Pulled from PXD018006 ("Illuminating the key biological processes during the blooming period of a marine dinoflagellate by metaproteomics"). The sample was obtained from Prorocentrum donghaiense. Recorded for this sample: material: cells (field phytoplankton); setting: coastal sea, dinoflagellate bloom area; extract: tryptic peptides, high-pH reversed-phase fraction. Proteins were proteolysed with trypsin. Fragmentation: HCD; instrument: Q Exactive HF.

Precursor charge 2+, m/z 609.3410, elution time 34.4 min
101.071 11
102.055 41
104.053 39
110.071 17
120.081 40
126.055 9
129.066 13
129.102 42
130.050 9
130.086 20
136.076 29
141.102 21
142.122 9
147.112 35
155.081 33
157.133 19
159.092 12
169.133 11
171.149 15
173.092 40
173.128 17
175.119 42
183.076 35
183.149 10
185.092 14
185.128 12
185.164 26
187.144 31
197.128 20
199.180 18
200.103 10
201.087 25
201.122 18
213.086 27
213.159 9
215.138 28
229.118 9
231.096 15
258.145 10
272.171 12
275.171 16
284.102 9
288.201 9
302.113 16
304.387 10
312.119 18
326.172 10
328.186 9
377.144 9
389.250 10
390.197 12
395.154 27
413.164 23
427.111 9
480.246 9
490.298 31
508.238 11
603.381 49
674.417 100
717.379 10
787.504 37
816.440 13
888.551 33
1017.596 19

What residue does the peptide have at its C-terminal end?
The residue is arginine (R).

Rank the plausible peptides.
EAETLALTTLR
Match confidence: 0.99

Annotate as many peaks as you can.
175.119	y1
288.201	y2
389.250	y3
490.298	y4
603.381	y5
674.417	y6
787.504	y7
888.551	y8
1017.596	y9
201.087	b2
183.076	b2-H2O
312.119	b3-H2O
413.164	b4-H2O
102.055	a1
173.092	a2

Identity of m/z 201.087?
Peak m/z 201.087 -> b2: the first 2 residues (EA), charge 1+.

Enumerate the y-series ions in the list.
y1, y2, y3, y4, y5, y6, y7, y8 and y9.